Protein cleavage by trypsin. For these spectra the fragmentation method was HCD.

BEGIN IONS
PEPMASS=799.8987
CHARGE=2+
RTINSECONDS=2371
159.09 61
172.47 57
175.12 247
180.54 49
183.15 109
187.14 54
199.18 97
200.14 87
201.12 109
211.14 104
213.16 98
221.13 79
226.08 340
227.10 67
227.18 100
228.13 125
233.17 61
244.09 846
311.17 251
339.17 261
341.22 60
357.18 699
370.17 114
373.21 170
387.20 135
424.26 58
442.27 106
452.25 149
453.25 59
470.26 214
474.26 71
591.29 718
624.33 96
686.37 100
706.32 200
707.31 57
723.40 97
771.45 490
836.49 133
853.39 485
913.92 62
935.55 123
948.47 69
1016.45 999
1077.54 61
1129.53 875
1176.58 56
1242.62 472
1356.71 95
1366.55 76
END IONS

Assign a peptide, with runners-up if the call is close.
ENIIIYFDGFPDR
Match confidence: secure, 99%

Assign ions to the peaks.
y1 175.12, internal-II-28 199.18, internal-NI-28 200.14, b2-18 226.08, internal-II 227.18, internal-NI 228.13, b2 244.09, b3-18 339.17, internal-NII 341.22, b3 357.18, y3-17 370.17, y3 387.20, a4 442.27, b4-18 452.25, b4 470.26, y5 591.29, y6 706.32, y7 853.39, y8 1016.45, y9 1129.53, y10 1242.62